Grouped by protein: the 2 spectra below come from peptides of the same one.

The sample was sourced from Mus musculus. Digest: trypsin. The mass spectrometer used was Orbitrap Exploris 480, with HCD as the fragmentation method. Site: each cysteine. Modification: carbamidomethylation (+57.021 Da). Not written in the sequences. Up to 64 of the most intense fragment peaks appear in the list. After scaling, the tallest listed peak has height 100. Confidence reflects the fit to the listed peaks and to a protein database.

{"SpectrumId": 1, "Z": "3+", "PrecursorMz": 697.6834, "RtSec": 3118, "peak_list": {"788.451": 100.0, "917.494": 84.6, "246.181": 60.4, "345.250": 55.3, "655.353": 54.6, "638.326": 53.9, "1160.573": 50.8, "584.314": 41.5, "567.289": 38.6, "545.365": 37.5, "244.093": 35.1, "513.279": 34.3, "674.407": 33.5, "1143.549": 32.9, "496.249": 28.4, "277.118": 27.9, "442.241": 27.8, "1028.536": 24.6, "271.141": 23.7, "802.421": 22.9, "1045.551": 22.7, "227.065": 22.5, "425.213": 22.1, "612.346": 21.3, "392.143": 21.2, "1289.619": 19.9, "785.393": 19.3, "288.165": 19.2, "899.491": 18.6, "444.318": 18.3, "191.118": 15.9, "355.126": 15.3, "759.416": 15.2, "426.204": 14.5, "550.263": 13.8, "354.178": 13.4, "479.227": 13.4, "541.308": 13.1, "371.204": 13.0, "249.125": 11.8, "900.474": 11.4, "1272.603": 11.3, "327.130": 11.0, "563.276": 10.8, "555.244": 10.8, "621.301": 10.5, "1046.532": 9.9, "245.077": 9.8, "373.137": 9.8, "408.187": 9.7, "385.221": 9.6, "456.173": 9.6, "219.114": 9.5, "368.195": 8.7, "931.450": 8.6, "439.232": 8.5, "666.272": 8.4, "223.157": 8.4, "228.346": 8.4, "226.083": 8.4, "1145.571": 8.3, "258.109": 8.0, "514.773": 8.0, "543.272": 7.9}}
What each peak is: 246.181 (y2) | 345.250 (y3) | 444.318 (y4) | 545.365 (y5) | 674.407 (y6) | 788.451 (y7) | 917.494 (y8) | 1045.551 (y9) | 1160.573 (y10) | 1289.619 (y11) | 271.141 (b3) | 442.241 (b4) | 513.279 (b5) | 584.314 (b6) | 655.353 (b7) | 802.421 (b8) | 900.474 (y8-NH3) | 1143.549 (y10-NH3) | 1272.603 (y11-NH3) | 425.213 (b4-NH3) | 496.249 (b5-NH3) | 567.289 (b6-NH3) | 638.326 (b7-NH3) | 785.393 (b8-NH3) | 191.118 (int. AF-CO) | 219.114 (int. AF) | 227.065 (int. ED-H2O) | 244.093 (int. DQ) | 245.077 (int. ED) | 249.125 (int. FE-CO) | 258.109 (int. QE) | 277.118 (int. FE) | 355.126 (int. EDQ-H2O) | 371.204 (int. AQK[Carbamyl]) | 373.137 (int. EDQ) | 385.221 (int. K[Carbamyl]AAA) | 392.143 (int. FED)
Proposed sequence: AAQK[Carbamyl]AAAFEDQENETVVVK, probability 0.90

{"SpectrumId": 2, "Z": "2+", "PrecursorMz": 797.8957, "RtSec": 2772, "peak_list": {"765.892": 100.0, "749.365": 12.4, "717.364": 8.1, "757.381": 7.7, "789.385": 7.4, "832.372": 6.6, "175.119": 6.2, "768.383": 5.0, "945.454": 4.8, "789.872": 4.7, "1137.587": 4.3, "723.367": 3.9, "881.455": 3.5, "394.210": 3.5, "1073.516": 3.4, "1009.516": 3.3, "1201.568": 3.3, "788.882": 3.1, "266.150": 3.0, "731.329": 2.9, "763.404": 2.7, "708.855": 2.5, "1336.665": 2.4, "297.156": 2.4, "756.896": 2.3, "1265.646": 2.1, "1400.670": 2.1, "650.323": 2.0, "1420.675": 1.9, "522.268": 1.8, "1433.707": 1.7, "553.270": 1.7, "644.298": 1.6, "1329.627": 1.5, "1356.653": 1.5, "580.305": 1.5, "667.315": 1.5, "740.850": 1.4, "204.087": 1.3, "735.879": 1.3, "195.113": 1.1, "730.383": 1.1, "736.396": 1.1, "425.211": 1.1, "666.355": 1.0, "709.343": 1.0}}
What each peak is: 175.119 (y1) | 644.298 (y5) | 731.329 (y6) | 832.372 (y7) | 945.454 (y8) | 1073.516 (y9) | 1201.568 (y10) | 1329.627 (y11) | 1400.670 (y12) | 749.365 (y13 2+) | 195.113 (b2) | 266.150 (b3) | 394.210 (b4) | 522.268 (b5) | 650.323 (b6) | 763.404 (b7) | 1420.675 (b13) | 881.455 (y8-CH4SO) | 1009.516 (y9-CH4SO) | 1336.665 (y12-CH4SO) | 717.364 (y13-CH4SO 2+) | 740.850 (y13-NH3 2+) | 765.892 (parent-CH4SO 2+) | 788.882 (parent-H2O 2+) | 789.385 (parent-NH3 2+) | 297.156 (int. PAQ) | 425.211 (int. PAQQ) | 553.270 (int. PAQQQ) | 666.355 (int. PAQQQI)
Proposed sequence: PPAQQQITSGQM[Oxidation]HR, probability 0.90

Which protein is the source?
Talin-1 (Tln1, P26039).